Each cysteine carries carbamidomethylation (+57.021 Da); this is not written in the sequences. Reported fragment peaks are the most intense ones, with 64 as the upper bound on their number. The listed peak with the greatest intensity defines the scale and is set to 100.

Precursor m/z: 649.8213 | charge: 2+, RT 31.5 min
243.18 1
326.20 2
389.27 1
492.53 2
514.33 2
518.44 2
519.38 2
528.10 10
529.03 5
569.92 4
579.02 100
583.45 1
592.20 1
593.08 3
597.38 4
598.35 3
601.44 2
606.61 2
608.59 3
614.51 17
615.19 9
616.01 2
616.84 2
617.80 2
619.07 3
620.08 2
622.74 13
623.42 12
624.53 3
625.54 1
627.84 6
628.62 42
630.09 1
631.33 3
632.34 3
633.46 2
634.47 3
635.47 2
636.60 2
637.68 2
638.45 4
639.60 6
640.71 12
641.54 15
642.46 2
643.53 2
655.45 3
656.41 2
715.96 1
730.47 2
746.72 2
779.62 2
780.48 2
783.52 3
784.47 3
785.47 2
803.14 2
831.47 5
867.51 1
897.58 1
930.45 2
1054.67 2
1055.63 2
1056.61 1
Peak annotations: [(514.33, "y4"), (579.02, "y10 2+"), (601.44, "y5"), (640.71, "prec-H2O 2+"), (831.47, "y7")]
Interpretation: (+43.01)-VPEVTESHTTR
Assignment confidence: probable
Not ruled out: none close
Molecular formula: C53H87N17O21
Error: +1.4 ppm
Matched intensity: 34%
Backbone bonds with an ion: 4 of 10
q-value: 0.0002
Source protein: Microtubule-associated protein 1A (Map1a, Q9QYR6)
Residues: 1905-1915
Precursor neutral mass: 1297.628 Da

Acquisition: This sample is of Mus musculus origin. Protein cleavage by trypsin. Setup: Orbitrap Fusion ETD, CID. Fragment tolerance: 0.5 m/z.